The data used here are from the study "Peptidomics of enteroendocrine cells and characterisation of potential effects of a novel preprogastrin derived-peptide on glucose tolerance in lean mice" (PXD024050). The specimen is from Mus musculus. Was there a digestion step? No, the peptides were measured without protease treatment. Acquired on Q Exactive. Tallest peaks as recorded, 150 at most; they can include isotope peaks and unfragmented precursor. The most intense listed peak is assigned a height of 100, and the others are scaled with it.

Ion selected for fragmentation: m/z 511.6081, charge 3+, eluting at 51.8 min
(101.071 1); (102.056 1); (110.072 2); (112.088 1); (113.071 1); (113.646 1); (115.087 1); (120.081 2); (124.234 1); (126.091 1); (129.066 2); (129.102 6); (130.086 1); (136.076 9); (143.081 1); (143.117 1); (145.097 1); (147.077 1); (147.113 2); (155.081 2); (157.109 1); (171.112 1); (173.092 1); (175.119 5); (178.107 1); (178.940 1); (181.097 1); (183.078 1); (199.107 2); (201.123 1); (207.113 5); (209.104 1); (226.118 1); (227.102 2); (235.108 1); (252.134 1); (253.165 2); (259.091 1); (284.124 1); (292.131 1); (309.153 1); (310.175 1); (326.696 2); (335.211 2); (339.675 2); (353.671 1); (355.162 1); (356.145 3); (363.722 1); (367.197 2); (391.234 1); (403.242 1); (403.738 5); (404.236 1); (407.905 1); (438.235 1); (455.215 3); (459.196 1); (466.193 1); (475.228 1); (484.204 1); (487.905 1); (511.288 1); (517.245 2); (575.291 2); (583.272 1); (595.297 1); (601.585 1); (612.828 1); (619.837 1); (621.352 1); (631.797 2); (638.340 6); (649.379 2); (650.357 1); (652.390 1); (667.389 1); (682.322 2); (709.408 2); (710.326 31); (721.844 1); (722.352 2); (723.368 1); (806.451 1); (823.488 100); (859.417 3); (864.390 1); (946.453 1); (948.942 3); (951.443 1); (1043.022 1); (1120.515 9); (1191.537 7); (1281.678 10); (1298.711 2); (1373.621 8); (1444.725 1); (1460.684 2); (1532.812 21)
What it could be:
#1 AYGFRDPGPQLRR | highly likely, 90%
Modifications: none
Molecular formula: C68H105N23O18
Monoisotopic mass: 1531.8008 Da
Backbone bonds with an ion: 7 of 12
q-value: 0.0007
Source protein: Chromogranin-A (Chga, P26339)
Position in protein: 392-404
Protein's organism: Mus musculus
Measured neutral mass: 1531.802 Da
Order not shown by the fragments: A1-Y2, F4-R5, P9-R12
Peak annotations:
101.071 immonium Q
112.088 immonium R-17
120.081 immonium F
136.076 immonium Y
155.081 internal-PG
157.109 y1-18
175.119 y1
207.113 a2
226.118 internal-PQ
235.108 b2
252.134 internal-PGP
292.131 b3
326.696 y5-17^2
335.211 y5^2
363.722 y6^2
403.738 y7-17^2
404.236 y7-17^2 iso1
595.297 b5
612.828 y10-17^2
621.352 y10^2
649.379 internal-PGPQLR
652.390 y5-17
709.408 y6-17
710.326 b6
823.488 y7
1281.678 y11-17
1298.711 y11
1532.812 precursor